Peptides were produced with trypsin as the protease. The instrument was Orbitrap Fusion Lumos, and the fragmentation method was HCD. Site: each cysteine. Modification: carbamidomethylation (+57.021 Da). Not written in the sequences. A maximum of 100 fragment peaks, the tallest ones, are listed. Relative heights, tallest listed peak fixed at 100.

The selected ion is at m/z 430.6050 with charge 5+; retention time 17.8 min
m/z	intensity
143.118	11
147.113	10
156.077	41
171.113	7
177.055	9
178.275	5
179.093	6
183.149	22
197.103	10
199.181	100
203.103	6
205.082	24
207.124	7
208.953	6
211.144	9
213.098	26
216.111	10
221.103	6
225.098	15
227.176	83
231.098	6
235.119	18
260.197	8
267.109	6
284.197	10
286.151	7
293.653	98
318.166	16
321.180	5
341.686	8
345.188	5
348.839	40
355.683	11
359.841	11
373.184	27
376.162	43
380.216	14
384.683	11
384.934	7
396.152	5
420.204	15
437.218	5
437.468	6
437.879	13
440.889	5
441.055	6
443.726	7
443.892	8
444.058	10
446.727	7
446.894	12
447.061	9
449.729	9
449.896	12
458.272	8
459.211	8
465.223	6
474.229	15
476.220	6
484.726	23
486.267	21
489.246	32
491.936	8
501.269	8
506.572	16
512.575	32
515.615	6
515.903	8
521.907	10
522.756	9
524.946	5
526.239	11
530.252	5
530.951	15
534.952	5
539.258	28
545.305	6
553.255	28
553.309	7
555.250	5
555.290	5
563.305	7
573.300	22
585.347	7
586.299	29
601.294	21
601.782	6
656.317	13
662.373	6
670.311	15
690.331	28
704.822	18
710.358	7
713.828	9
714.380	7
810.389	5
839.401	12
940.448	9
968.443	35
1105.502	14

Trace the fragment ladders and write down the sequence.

The neutral mass of the precursor (m/z 430.6050, 5+) is 2147.989 Da.

y ladder, read from the C-terminal end, beginning with water plus a proton (19.018):
y1 156.077: +137.059 = H
y2 213.098: +57.021 = G
y3 376.162: +163.064 = Y
y4 489.246: +113.084 = L/I
y5 586.299: +97.053 = P
y7 810.389: +224.090 = a gap that may be H + S (this step gives no order)
Last y ion to MH+: 1338.61 = unidentified residues

b ladder, read from the N-terminal end, beginning with a proton (1.007):
b2 286.151: +285.144 = a gap that may be E + R, or V + W (this step gives no order)
b3 373.184: +87.033 = S
b4 486.267: +113.083 = L/I
b5 573.300: +87.033 = S
b6 710.358: +137.058 = H
b7 839.401: +129.043 = E
b8 968.443: +129.042 = E
b9 1105.502: +137.059 = H

Given the precursor mass, the b ion at 1105.502 and the y ion at 810.389 break bonds that are 234.11 apart: a gap that may be A + Y, or F + S, or H + P (this step gives no order)

The steps fix {285.144}SLSHEEH{234.11}{224.090}PLYGH, where a mass stands for residues that they leave open. Mass does not tell L from I, so L stands for either.

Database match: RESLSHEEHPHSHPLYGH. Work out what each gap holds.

285.144 = RE (calculated 285.144)
234.11 = PH (calculated 234.112)
224.090 = SH (calculated 224.091)
Whole peptide: calculated 2147.989 Da, measured 2147.989.

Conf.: near certain, 99%
Explained peaks:
156.077 → y1
183.149 → internal-PL-CO
197.103 → internal-SH-CO
207.124 → internal-HP-CO
211.144 → internal-PL
213.098 → y2
225.098 → internal-SH
235.119 → internal-HP
267.109 → internal-HE
286.151 → b2
293.653 → y5^2+
345.188 → a3
348.839 → y9^3+
355.683 → b6^2+
373.184 → b3
376.162 → y3
396.152 → internal-HEE
420.204 → b7^2+
458.272 → a4
459.211 → internal-HPHS
465.223 → y8-H2O^2+
474.229 → y8^2+
476.220 → b12^3+
484.726 → b8^2+
486.267 → b4
489.246 → y4
521.907 → b13^3+
522.756 → y9^2+
526.239 → y13^3+
545.305 → a5
553.255 → b9^2+
555.250 → y14^3+
555.290 → b5-H2O
573.300 → b5
586.299 → y5
601.782 → b10^2+
670.311 → b11^2+
704.822 → b12-H2O^2+
710.358 → b6
713.828 → b12^2+
810.389 → y7
839.401 → b7
940.448 → a8
968.443 → b8
1105.502 → b9